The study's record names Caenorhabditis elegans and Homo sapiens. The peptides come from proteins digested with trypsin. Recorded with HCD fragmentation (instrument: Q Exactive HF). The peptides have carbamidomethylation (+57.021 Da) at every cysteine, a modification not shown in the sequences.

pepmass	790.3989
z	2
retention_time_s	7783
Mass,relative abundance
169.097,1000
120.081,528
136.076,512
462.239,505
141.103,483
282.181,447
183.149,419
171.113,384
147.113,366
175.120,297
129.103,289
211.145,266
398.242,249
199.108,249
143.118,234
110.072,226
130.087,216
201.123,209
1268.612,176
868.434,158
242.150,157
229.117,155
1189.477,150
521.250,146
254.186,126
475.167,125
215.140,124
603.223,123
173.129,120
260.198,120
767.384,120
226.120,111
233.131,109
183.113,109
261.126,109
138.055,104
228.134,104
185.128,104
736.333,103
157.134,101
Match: TPIDTDSDFQSLLK
Reliability: highly likely, 90%
Molecular formula: C69H110N16O26 | Calculated mass: 1578.7777 Da | Share of listed intensity explained: 26% | Backbone bonds with an ion: 4 of 13 | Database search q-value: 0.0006 | From protein: MMS19 nucleotide excision repair protein (mms-19, O76384) | Residues: 483-496 | Organism: Caenorhabditis elegans
Peak assignments: 147.113 y1 +K; 260.198 y2 +L; 1268.612 y11; 199.108 b2 +TP; 129.103 y1-H2O; 130.087 y1-NH3; 1189.477 b11-H2O; 171.113 a2; 120.081 immonium F